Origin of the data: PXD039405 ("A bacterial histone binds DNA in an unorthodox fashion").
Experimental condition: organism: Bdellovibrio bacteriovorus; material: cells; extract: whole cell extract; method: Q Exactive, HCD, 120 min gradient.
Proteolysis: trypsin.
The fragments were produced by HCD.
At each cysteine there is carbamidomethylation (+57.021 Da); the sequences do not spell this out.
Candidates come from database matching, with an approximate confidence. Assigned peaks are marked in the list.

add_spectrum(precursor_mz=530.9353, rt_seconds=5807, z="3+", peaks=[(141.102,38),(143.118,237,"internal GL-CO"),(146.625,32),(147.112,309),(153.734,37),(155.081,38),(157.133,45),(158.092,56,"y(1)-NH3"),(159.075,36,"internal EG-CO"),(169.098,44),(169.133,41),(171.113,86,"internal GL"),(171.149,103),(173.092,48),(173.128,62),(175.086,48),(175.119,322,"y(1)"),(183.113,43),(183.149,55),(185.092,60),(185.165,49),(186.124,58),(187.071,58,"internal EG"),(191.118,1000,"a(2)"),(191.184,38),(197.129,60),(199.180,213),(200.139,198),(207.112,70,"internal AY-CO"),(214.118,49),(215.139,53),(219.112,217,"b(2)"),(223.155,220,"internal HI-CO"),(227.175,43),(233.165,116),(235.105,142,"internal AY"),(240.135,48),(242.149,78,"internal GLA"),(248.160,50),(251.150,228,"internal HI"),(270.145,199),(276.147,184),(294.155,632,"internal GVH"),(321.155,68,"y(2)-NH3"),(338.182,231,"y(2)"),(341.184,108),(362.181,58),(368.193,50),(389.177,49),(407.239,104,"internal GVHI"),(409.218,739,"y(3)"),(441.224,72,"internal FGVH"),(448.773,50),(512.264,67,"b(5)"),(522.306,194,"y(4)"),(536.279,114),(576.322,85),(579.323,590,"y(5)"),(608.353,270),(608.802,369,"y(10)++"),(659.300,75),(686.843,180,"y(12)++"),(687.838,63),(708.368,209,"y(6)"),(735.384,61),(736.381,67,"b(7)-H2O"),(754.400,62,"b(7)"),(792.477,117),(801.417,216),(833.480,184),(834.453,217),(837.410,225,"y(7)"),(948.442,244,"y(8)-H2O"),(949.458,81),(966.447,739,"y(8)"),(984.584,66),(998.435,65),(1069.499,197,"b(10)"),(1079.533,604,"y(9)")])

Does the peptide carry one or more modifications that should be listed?
None.

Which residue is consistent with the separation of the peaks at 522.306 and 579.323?
A residue mass of 57.021, that of glycine (G), matches the observed gap of 57.017.

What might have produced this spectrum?
AFGVHIEEEGLAYR
Chance of being right: 99%
Other candidates: none close

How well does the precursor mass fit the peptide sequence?
The mass error is +0.2 ppm, as the calculated m/z is 530.9352.